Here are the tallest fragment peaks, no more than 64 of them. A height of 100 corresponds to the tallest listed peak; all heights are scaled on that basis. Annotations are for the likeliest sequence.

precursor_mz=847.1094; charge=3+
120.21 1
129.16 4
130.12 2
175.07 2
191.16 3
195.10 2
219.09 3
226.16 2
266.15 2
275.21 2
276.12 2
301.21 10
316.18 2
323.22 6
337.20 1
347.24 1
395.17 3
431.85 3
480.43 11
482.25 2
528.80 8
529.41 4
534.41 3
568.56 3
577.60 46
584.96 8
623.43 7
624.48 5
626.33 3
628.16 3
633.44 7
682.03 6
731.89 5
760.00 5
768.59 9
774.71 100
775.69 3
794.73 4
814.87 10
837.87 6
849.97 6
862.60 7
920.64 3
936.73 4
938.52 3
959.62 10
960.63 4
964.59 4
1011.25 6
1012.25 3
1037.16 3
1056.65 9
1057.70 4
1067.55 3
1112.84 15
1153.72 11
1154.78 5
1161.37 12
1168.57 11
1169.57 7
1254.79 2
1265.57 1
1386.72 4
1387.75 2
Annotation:
mz,ion
774.71,y24+++
577.60,y12++
1112.84,y23++
1161.37,y24++
480.43,y10++
1153.72,y12+
1168.57,b24++
959.62,y10+
301.21,y3+
1056.65,y11+
768.59,y24-H2O+++
623.43,y6+
862.60,y9+
1154.78,y12+ isotope
960.63,y10+ isotope
1386.72,b14+
1057.70,y11+ isotope
129.16,y1-H2O+
219.09,b2+
628.16,y13++
431.85,y9++
395.17,b4-H2O+
920.64,y19++
191.16,a2+
1387.75,b14+ isotope
1254.79,y13+
316.18,b3+
Likeliest peptide: FAPPAESGSPSKETPPPPAAPPKPGK
Confidence in the match: good
Elemental formula: C116H179N29O35; Mass error: -2.2 ppm; Protein: Ras association (RalGDS/AF-6) and pleckstrin homology domains 1 (Raph1, F2Z3U3); Species: Mus musculus; Precursor neutral mass: 2538.306 Da; Order not shown by the fragments: F1-A2, P4-S7, G8-E13, P18-A20, P21-K23, G25-K26

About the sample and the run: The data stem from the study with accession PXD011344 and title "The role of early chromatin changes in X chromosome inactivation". Sample species: Mus musculus. The protein sample was treated with trypsin for digestion. Mass spectrometer Orbitrap Fusion, fragmentation HCD. MS2 resolution: low (0.5 m/z tolerance).